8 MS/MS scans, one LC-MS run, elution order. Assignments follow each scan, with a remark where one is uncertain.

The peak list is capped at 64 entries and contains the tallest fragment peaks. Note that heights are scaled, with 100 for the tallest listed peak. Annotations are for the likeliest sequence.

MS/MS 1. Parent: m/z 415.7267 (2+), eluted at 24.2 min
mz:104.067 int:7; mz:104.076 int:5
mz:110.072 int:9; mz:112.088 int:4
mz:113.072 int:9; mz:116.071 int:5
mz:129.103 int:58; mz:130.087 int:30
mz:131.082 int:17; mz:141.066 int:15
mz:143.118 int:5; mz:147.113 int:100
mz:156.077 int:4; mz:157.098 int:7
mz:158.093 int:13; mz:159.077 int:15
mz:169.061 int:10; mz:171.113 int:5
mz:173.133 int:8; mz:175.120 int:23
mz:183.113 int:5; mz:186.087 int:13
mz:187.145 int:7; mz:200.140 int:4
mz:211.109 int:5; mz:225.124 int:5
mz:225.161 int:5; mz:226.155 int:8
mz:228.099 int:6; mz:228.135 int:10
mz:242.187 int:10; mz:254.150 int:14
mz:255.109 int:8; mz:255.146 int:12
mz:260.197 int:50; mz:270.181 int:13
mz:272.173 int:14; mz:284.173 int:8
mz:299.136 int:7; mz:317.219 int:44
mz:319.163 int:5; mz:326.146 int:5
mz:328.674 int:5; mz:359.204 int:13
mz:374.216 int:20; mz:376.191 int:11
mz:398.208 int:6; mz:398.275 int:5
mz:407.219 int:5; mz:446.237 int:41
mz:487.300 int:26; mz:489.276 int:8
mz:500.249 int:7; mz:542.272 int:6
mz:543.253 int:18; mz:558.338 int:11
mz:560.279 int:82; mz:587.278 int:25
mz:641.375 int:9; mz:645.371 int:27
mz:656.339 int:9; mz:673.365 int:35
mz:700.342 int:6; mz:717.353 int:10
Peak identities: 175.120 (y1 +R) | 374.216 (y3 +AQ) | 487.300 (y4 +L) | 558.338 (y5 +A) | 645.371 (y6 +S) | 186.087 (b2 +AN) | 656.339 (b7) | 169.061 (b2-NH3) | 255.109 (b3-H2O) | 326.146 (b4-H2O) | 158.093 (a2) | 407.219 (prec-NH3++) | 112.088 (imm(R-NH3))
Rank 1: ANSALAQR, almost certain
Molecular formula: C33H59N13O12
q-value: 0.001

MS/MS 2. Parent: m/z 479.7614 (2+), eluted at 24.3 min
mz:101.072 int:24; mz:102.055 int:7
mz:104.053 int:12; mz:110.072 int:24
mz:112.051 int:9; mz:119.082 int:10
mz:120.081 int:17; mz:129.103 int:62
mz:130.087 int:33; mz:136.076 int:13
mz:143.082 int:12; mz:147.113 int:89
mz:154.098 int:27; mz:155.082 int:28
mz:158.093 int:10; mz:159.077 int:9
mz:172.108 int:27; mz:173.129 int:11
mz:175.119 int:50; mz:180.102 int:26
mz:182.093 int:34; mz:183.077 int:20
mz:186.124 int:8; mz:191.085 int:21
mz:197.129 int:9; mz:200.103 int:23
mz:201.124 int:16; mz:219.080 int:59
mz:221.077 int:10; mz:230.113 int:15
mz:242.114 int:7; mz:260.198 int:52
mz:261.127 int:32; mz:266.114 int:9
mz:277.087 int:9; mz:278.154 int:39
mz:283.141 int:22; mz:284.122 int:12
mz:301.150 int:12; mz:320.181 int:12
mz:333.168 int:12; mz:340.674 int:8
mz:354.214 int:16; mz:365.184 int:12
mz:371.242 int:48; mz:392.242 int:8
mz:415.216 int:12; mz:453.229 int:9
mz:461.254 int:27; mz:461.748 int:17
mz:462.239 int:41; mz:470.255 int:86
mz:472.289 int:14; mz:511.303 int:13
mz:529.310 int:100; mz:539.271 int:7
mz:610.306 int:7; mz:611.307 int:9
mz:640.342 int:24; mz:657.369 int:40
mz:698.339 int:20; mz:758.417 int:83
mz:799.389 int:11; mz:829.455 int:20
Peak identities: 175.119 (y1 +R) | 371.242 (y3 +PV) | 472.289 (y4 +T) | 529.310 (y5 +G) | 657.369 (y6 +Q) | 758.417 (y7 +T) | 829.455 (y8 +A) | 200.103 (b2 +QA) | 301.150 (b3 +T) | 158.093 (y1-NH3) | 354.214 (y3-NH3) | 511.303 (y5-H2O) | 640.342 (y6-NH3) | 320.181 (y6-H2O++) | 182.093 (b2-H2O) | 183.077 (b2-NH3) | 283.141 (b3-H2O) | 284.122 (b3-NH3) | 101.072 (a1) | 172.108 (a2) | 470.255 (prec-H2O++) | 159.077 (int. GT) | 197.129 (int. PV) | 230.113 (int. TQ)
Rank 1: QATQGTPVR at M+1, almost certain
Molecular formula: C39H68N14O14
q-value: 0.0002

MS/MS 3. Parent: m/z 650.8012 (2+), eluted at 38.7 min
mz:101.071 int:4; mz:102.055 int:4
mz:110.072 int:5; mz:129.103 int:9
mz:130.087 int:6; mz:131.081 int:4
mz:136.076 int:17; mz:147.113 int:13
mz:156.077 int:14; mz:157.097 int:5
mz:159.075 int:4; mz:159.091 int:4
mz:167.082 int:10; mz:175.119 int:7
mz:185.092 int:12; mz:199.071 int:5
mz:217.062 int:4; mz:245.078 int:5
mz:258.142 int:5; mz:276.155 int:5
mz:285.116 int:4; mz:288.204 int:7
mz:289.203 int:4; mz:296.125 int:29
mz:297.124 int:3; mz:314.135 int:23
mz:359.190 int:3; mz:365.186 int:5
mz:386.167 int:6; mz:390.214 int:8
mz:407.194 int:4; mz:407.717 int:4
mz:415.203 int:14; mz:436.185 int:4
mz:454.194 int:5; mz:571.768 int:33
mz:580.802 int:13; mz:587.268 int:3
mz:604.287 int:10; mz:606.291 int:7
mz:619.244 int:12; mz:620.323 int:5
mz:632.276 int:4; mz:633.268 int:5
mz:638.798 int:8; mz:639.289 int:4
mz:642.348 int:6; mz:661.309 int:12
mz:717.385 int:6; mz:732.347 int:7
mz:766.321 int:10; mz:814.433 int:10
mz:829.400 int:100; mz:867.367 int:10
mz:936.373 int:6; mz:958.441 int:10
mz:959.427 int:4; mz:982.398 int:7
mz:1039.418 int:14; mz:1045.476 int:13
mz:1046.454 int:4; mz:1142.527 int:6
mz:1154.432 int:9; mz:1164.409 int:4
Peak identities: 175.119 (y1 +R) | 604.287 (y5) | 661.309 (y6 +G) | 732.347 (y7 +A) | 829.400 (y8 +P) | 415.203 (y8++) | 958.441 (y9 +E) | 1045.476 (y10 +S) | 1142.527 (y11 +P) | 571.768 (y11++) | 159.075 (b2 +SA) | 454.194 (b5-H2O) | 131.081 (a2) | 296.125 (int. PSE-H2O) | 314.135 (int. PSE) | 102.055 (imm(E))
Rank 1: SAPSEPAGPAC[Carbamidomethyl]TR, almost certain
Molecular formula: C52H85N17O20S
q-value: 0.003

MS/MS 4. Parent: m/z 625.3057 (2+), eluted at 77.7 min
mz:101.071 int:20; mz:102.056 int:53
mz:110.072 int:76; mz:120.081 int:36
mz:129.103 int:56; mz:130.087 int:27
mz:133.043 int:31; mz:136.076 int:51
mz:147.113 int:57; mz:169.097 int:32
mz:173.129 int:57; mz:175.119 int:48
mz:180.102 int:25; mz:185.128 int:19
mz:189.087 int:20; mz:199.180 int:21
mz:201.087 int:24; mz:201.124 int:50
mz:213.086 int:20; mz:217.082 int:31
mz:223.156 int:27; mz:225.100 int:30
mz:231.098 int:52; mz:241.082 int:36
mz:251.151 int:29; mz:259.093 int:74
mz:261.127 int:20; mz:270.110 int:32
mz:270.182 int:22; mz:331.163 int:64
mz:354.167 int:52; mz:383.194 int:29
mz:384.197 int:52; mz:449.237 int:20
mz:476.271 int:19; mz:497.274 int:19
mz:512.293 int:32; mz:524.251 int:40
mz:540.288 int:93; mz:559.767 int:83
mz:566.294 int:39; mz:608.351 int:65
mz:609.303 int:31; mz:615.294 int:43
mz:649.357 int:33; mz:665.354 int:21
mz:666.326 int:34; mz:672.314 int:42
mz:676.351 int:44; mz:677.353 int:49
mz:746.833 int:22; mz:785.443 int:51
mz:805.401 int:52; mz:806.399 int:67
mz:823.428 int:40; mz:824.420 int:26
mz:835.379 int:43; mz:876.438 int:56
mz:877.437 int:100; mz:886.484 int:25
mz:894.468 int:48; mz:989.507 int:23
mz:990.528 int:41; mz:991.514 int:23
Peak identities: 147.113 (y1 +K) | 476.271 (y4 +ESL) | 676.351 (y6 +AE) | 805.401 (y7 +E) | 876.438 (y8 +A) | 989.507 (y9 +L) | 259.093 (b2 +EE) | 129.103 (y1-H2O) | 130.087 (y1-NH3) | 241.082 (b2-H2O) | 354.167 (b3-H2O) | 102.056 (a1) | 231.098 (a2) | 615.294 (prec-H2O++) | 677.353 (y6 M+1) | 806.399 (y7 M+1) | 877.437 (y8 M+1)
Rank 1: EELAEAEESLK at M+2, almost certain
Molecular formula: C52H86N12O23
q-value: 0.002

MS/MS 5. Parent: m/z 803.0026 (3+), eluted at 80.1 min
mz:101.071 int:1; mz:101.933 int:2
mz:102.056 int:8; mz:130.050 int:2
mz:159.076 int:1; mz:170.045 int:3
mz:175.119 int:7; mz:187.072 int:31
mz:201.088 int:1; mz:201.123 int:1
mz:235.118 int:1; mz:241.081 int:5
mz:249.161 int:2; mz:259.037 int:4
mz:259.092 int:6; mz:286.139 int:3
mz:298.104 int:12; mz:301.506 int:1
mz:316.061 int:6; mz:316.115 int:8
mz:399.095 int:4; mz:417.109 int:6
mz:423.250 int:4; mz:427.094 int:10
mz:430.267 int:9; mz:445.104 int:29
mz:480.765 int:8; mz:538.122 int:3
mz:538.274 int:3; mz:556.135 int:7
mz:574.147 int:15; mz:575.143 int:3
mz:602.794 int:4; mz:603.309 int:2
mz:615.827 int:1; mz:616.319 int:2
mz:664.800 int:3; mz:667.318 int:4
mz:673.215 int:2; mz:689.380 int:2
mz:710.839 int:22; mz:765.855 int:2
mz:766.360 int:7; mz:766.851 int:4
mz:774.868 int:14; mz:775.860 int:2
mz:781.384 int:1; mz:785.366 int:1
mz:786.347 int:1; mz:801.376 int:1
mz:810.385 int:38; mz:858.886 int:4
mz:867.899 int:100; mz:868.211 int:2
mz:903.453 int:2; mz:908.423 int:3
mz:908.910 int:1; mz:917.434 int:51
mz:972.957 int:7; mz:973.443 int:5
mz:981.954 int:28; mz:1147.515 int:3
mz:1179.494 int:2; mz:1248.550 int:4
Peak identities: 175.119 (y1 +R) | 423.250 (y7++) | 480.765 (y8++ +D) | 538.274 (y9++ +D) | 667.318 (y11++ +EE) | 710.839 (y12++ +S) | 774.868 (y13++ +Q) | 810.385 (y14++ +A) | 867.899 (y15++ +D) | 917.434 (y16++ +V) | 981.954 (y17++ +E) | 259.037 (b2 +C[Pyro-carbamidomethyl]D) | 316.061 (b3 +G) | 445.104 (b4 +E) | 574.147 (b5 +E) | 673.215 (b6 +V) | 765.855 (y13-H2O++) | 766.360 (y13-NH3++) | 801.376 (y14-H2O++) | 858.886 (y15-H2O++) | 908.423 (y16-H2O++) | 972.957 (y17-H2O++) | 973.443 (y17-NH3++) | 427.094 (b4-H2O) | 556.135 (b5-H2O) | 417.109 (a4) | 159.076 (int. GE-CO) | 187.072 (int. GE) | 241.081 (int. EE-H2O) | 259.092 (int. EE) | 286.139 (int. VDA) | 298.104 (int. GEE-H2O) | 316.115 (int. GEE) | 101.071 (imm(Q)) | 102.056 (imm(E))
Rank 1: C[Pyro-carbamidomethyl]DGEEVDAQSEEDDRTNSVIR, more likely than not

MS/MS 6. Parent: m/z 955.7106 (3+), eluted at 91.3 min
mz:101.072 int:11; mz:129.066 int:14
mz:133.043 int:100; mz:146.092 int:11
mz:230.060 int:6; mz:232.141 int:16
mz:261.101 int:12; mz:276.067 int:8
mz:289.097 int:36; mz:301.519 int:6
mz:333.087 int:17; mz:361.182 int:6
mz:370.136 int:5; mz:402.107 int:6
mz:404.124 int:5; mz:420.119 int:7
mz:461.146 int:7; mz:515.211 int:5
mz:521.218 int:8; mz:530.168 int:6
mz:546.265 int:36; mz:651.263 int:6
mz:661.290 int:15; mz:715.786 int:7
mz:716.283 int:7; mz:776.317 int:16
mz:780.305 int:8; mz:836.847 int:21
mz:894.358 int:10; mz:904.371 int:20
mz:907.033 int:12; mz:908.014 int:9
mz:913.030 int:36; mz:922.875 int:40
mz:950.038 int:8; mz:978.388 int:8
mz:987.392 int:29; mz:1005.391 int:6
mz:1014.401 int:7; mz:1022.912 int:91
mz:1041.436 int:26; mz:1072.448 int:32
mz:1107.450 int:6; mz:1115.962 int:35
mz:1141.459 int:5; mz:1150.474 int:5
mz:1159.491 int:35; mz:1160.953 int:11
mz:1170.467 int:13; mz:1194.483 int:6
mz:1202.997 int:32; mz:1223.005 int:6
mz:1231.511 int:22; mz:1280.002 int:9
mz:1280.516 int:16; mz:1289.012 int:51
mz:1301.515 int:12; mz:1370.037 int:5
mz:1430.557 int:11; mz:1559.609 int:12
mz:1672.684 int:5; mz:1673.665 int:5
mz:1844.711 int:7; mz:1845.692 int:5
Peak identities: 232.141 (y2 +GR) | 361.182 (y3 +E) | 546.265 (y5 +GQ) | 661.290 (y6 +D) | 776.317 (y7 +D) | 904.371 (y8 +Q) | 1041.436 (y9 +H) | 521.218 (y9++) | 1170.467 (y10 +E) | 1301.515 (y11 +M) | 651.263 (y11++) | 1430.557 (y12 +E) | 715.786 (y12++) | 1559.609 (y13 +E) | 780.305 (y13++) | 1672.684 (y14 +I) | 836.847 (y14++) | 894.358 (y15++ +D) | 1844.711 (y16 +G) | 922.875 (y16++) | 987.392 (y17++ +E) | 1022.912 (y18++ +A) | 1072.448 (y19++ +V) | 1115.962 (y20++ +S) | 1159.491 (y21++ +S) | 1202.997 (y22++ +S) | 1231.511 (y23++ +G) | 1289.012 (y24++ +N[Deamidated]) | 913.030 (y25+++ +C[Carbamidomethyl]) | 129.066 (b2 +GA) | 289.097 (b3 +C[Carbamidomethyl]) | 404.124 (b4 +N[Deamidated]) | 461.146 (b5 +G) | 978.388 (y17-H2O++) | 1014.401 (y18-NH3++) | 1107.450 (y20-NH3++) | 1150.474 (y21-H2O++) | 1194.483 (y22-NH3++) | 1223.005 (y23-NH3++) | 1280.002 (y24-H2O++) | 1280.516 (y24-NH3++) | 530.168 (b6-H2O) | 101.072 (a2) | 261.101 (a3) | 950.038 (prec-NH3+++) | 276.067 (int. C[Carbamidomethyl]N[Deamidated]) | 333.087 (int. C[Carbamidomethyl]N[Deamidated]G) | 420.119 (int. C[Carbamidomethyl]N[Deamidated]GS) | 133.043 (imm(C(cam))) | 716.283 (y12++ M+1)
Rank 1: GAC[Carbamidomethyl]N[Deamidated]GSSSVAEGDIEEMEHQDDGQEGR, almost certain
Molecular formula: C109H169N35O52S2
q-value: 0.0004

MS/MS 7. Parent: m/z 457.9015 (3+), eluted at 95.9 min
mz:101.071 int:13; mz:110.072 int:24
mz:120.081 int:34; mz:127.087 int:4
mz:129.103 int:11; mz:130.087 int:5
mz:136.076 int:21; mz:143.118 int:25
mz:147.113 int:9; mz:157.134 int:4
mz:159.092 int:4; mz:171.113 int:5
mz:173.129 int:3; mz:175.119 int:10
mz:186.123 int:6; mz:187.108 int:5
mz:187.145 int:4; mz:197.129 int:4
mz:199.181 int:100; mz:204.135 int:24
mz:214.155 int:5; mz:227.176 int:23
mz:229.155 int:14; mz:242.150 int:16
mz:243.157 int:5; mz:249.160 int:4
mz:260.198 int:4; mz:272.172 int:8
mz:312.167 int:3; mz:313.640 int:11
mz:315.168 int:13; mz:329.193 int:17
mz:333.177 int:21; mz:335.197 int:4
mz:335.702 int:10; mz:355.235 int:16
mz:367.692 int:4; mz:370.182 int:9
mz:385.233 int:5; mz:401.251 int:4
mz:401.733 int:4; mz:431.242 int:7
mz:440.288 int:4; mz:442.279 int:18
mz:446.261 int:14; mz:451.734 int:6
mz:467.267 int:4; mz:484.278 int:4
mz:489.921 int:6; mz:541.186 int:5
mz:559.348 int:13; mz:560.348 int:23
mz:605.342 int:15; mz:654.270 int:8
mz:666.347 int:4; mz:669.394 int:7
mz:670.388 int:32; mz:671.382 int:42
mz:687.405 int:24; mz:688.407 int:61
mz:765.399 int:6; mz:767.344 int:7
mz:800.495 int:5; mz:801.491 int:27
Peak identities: 175.119 (y1 +R) | 272.172 (y2 +P) | 329.193 (y3 +G) | 442.279 (y4 +L) | 605.342 (y5 +Y) | 541.186 (b4) | 654.270 (b5 +I) | 767.344 (b6 +L) | 312.167 (y3-NH3) | 110.072 (imm(H)) | 136.076 (imm(Y))
Rank 1: GEH[Carbamidomethyl]C[Carbamidomethyl]ILYLGPR, about even; alternatively GE[Carbamidomethyl]HC[Carbamidomethyl]ILYLGPR, less likely; alternatively [Carbamidomethyl]-GEHC[Carbamidomethyl]ILYLGPR, less likely
Too few site-determining ions to place the modification firmly.

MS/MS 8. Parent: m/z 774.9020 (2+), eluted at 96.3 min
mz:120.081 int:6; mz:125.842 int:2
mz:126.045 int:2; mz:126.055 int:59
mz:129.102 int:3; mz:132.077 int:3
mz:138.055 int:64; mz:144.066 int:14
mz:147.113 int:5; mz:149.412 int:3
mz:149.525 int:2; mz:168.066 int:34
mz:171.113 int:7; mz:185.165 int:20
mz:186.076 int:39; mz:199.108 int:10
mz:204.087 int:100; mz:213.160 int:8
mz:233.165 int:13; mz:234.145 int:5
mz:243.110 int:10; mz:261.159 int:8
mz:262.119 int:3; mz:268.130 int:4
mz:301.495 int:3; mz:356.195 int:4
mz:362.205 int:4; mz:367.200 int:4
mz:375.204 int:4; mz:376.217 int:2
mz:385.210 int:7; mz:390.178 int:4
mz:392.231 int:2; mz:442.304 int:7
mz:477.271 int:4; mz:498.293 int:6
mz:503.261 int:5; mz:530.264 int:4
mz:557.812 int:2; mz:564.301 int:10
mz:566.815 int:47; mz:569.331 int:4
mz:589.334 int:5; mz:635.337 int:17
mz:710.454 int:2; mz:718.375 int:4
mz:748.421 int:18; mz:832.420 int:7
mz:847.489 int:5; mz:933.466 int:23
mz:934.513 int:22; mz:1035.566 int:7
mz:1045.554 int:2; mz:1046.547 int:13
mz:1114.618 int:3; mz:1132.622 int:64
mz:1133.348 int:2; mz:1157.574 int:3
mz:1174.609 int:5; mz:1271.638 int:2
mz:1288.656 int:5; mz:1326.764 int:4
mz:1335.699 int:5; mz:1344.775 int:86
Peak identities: 147.113 (y1 +K) | 234.145 (y2 +S) | 362.205 (y3 +Q) | 589.334 (y5 +NL) | 718.375 (y6 +E) | 832.420 (y7 +N) | 933.466 (y8 +T) | 1046.547 (y9 +L) | 1174.609 (y10 +Q) | 1288.656 (y11 +N) | 261.159 (b2 +IF) | 375.204 (b3 +N) | 503.261 (b4 +Q) | 129.102 (y1-H2O) | 1157.574 (y10-NH3) | 1271.638 (y11-NH3) | 233.165 (a2) | 120.081 (imm(F))
Rank 1: IFNQLTNENLQSK, highly likely
Molecular formula: C67H109N19O23
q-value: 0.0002

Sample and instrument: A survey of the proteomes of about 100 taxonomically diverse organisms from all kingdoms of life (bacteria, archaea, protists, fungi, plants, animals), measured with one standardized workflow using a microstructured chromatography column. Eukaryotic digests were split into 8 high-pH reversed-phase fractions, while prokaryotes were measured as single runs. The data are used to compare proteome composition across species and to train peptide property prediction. Sample conditions: organism: Gallus gallus; fraction: high-pH fraction 7. The digest was prepared with trypsin. Instrument = Q Exactive; fragmentation = HCD.